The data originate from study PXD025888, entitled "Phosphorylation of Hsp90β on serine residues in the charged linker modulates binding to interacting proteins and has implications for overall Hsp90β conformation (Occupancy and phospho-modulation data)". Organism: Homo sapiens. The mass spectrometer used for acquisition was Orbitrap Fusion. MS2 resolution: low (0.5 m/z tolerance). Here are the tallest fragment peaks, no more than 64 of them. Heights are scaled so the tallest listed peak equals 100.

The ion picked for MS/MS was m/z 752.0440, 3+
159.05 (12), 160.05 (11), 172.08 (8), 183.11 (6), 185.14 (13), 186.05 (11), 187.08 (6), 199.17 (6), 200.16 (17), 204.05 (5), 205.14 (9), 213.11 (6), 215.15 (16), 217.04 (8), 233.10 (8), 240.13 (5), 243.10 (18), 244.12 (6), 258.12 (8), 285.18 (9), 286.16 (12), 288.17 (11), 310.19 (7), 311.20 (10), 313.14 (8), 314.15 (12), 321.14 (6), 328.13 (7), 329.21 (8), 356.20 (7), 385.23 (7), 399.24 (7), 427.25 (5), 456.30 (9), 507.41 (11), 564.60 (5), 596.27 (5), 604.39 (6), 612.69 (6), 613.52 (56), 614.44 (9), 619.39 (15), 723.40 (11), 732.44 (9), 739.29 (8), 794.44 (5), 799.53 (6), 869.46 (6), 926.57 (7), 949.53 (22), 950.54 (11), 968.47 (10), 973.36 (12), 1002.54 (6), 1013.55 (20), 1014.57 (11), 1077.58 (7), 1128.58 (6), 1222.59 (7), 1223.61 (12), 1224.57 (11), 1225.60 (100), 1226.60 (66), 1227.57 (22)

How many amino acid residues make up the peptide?
21 residues long.

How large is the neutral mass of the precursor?
2253.110 Da, found by subtracting 1.00728 from the m/z and multiplying the difference by 3.

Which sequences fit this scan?
1) MTAQELANGIPDSGHLYASIR[Label:13C(6)15N(4)], 0.99

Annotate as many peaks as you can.
185.14: y1+, 385.23: y3+, 456.30: y4+, 619.39: y5+, 310.19: y5++, 732.44: y6+, 869.46: y7+, 1013.55: y9+, 507.41: y9++, 1128.58: y10+, 1225.60: y11+, 613.52: y11++, 233.10: b2+, 604.39: y11-H2O++, 1002.54: y19-H2O++, 215.15: b2-H2O+, 286.16: b3-H2O+, 1223.61: b12-H2O+, 205.14: a2+, 1014.57: y9+ isotope, 1226.60: y11+ isotope

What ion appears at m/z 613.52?
m/z 613.52 = y11++; the last 11 residues (PDSGHLYASIR), charge 2+.

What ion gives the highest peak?
m/z 1225.60 is labelled y11+, which refers to the last 11 residues (PDSGHLYASIR), charge 1+.

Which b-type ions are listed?
b2.

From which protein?
Presequence protease, mitochondrial (PITRM1, Q5JRX3), residues 705 to 725.